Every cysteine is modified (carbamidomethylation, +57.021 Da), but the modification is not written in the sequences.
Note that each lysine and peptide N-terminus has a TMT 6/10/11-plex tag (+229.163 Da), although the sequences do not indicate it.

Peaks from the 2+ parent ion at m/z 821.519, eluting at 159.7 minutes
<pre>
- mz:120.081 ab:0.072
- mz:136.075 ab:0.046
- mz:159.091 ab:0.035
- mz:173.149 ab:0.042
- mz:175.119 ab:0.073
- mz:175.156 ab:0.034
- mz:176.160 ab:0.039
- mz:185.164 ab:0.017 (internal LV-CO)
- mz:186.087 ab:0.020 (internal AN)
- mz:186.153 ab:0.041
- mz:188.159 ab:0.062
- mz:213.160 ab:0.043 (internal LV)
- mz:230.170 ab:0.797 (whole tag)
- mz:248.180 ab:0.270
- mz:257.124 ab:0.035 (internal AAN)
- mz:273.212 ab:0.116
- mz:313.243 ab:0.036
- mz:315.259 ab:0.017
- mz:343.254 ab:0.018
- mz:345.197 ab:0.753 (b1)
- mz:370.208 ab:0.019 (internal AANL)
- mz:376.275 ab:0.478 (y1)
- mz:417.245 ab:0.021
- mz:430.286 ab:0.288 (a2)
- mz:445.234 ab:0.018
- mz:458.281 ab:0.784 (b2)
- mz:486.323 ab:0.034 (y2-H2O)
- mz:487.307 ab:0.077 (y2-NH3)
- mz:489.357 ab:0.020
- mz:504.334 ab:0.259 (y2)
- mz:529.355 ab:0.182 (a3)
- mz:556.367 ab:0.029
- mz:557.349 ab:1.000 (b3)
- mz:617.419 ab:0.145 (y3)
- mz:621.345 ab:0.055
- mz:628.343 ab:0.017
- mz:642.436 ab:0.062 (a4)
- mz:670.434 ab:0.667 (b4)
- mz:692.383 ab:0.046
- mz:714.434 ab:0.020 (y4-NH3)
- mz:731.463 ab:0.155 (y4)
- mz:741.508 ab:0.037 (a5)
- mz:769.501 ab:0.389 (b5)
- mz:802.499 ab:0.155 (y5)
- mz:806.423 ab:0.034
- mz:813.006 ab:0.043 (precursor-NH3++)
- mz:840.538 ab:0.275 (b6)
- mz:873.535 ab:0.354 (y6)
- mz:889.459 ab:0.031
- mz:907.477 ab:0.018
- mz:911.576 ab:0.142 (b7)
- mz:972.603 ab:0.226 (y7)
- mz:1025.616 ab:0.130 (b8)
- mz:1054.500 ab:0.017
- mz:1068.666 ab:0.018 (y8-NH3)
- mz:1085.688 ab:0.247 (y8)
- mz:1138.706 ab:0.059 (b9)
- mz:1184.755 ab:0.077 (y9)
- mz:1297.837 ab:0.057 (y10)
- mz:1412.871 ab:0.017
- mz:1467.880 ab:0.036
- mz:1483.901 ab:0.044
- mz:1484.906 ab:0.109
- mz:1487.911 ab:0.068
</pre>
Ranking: {"DLVIVAANLQK": "99%"}
PTMs: only the fixed ones
Chemical formula: C69[13C]8H134N16[15N]2O20
Calculated mass: 1641.0231 Da
Intensity explained: 84%
Backbone bonds with an ion: 10 of 10
From protein: Serine/threonine-protein kinase OSR1 (OXSR1, O95747)
Organism: Homo sapiens
Precursor neutral mass: 1641.023 Da

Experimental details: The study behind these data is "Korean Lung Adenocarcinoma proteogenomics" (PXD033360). Organism of origin: Homo sapiens. Sample details: material: lung tissue; clinical group: never-smoker lung adenocarcinoma without EGFR or ALK alteration; extract: tryptic peptides, high-pH reversed-phase fraction, global proteome; fraction: 20. Proteolysis: trypsin. Instrument = Q Exactive; fragmentation = HCD.